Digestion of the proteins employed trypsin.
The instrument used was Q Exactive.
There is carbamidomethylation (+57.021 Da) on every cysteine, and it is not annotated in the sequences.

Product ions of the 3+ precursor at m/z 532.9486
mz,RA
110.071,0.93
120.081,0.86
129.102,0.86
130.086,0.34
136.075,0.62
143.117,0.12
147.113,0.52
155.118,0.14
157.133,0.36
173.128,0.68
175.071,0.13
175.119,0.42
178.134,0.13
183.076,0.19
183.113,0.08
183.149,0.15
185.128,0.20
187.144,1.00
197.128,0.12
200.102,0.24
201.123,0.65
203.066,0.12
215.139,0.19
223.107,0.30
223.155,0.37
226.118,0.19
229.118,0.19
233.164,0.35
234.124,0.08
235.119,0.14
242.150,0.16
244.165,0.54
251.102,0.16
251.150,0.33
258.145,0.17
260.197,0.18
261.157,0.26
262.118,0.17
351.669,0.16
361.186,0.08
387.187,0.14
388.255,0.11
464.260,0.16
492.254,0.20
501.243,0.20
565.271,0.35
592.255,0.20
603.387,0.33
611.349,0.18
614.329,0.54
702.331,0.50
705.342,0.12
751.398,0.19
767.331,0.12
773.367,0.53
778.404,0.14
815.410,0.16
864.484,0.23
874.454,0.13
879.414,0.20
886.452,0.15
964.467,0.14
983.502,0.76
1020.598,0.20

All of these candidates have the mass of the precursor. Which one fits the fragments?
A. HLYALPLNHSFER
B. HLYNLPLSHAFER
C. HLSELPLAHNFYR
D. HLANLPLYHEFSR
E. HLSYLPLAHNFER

E, i.e. HLSYLPLAHNFER.

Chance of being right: 0.99
Matched peaks:
110.071	Imm-H
120.081	Imm-F
136.075	Imm-Y
175.119	y1
223.155	a2
226.118	y3++
251.150	b2
351.669	y5++
387.187	y6++
492.254	y8++
501.243	b4
565.271	y4
614.329	b5
702.331	y5
773.367	y6
886.452	y7
983.502	y8